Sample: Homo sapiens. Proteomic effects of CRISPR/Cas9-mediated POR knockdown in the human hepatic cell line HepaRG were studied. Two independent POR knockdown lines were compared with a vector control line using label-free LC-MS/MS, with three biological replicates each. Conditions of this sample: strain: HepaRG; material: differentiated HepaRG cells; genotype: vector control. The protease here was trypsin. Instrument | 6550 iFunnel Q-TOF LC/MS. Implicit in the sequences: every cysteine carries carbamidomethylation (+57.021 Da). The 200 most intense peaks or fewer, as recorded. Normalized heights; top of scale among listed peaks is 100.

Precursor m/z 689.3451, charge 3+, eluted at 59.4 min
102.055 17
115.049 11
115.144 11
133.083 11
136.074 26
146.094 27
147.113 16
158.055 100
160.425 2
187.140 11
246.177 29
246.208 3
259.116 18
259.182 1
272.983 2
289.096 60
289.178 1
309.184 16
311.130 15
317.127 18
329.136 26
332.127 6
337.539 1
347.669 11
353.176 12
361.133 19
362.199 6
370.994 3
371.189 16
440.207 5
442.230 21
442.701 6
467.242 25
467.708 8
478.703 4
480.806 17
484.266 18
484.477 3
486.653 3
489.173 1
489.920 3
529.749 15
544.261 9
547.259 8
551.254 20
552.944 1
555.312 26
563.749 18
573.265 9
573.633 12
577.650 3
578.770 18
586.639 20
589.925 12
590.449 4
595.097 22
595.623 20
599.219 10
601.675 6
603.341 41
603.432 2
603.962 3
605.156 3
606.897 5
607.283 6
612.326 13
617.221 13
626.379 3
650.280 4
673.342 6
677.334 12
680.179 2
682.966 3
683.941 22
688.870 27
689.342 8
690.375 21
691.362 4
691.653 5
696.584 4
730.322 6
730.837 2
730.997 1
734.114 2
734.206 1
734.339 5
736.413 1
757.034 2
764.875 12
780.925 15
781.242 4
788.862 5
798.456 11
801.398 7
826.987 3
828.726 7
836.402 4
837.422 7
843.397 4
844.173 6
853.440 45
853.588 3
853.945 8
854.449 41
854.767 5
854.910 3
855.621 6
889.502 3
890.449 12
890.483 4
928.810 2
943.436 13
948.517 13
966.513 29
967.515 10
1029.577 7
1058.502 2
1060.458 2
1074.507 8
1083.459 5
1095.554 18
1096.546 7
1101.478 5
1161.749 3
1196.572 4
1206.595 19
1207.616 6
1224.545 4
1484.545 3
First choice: [+43.0058]-NMAEQIIQEIYSQIQSK (fairly high, 90%)
Molecular formula: C88H144N24O31S; Intensity explained: 40%; Bond coverage: 12 of 16; Taxon: Homo sapiens; Precursor neutral mass: 2065.013 Da; Order taken from the database: A3-E4, Y11-S12, Q13-I14, Q15-S16
Explained peaks: 147.113 -> y1, 362.199 -> y3, 603.341 -> y5, 853.440 -> y7, 966.513 -> y8, 1095.554 -> y9, 612.326 -> y10++, 158.055 -> b1, 289.096 -> b2, 489.173 -> b4, 617.221 -> b5, 730.322 -> b6, 843.397 -> b7, 673.342 -> y6-NH3, 836.402 -> y7-NH3, 948.517 -> y8-H2O, 1206.595 -> y10-NH3, 780.925 -> y13-NH3++, 599.219 -> b5-H2O, 1083.459 -> b9-NH3, 1196.572 -> b10-NH3, 689.342 -> prec+++, 332.127 -> internal MAE, 371.189 -> internal EQI, 442.230 -> internal AEQI, 102.055 -> Imm-E, 136.074 -> Imm-Y, 854.449 -> y7 iso1, 967.515 -> y8 iso1